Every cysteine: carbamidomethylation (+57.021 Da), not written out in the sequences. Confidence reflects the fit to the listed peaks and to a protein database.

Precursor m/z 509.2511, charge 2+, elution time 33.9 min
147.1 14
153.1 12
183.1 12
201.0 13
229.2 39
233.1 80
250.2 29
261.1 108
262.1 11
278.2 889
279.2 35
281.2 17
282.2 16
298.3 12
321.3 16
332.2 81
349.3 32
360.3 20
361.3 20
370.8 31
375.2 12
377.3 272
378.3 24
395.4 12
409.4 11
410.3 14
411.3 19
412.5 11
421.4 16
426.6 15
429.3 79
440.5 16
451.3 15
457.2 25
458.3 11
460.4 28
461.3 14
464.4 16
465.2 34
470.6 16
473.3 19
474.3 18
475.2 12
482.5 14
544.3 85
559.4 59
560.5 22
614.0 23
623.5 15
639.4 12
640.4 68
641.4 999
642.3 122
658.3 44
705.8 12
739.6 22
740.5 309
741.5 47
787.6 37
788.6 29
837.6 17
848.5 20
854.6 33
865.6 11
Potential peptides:
#1 YNVPDFEK[+6.0201] - 0.99
Modified residues: a heavy SILAC label on K8
Molecular formula: C41[13C]6H66N10O15
Intensity explained: 74%
Bonds covered: 5 of 7
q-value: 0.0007
Neutral mass: 1016.488 Da
Fragment matches: 250.2 is a2; 261.1 is b2-17; 278.2 is b2; 349.3 is a3; 360.3 is b3-17; 370.8 is y6^2+; 377.3 is b3; 378.3 is b3 isotope; 429.3 is y3; 457.2 is b4-17; 544.3 is y4; 641.4 is y5; 642.3 is y5 isotope; 740.5 is y6; 741.5 is y6 isotope; 854.6 is y7

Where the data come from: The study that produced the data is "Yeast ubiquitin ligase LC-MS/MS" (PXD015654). Organism: Saccharomyces cerevisiae. SILAC light/heavy Lys/Arg cultures mixed 1:1, glass-bead lysis under denaturing conditions, Ni-NTA enrichment of ubiquitin conjugates, 10% SDS-PAGE gel slices, in-gel trypsin digestion; LC-MS/MS on LTQ Orbitrap Velos. Experimental condition: material: cells; medium: synthetic complete medium (SILAC light/heavy); time: early logarithmic phase. Peptides were produced with trypsin as the protease. How were the spectra acquired? On LTQ Orbitrap Velos, using CID. Fragment masses are of low resolution, good to about 0.5 m/z.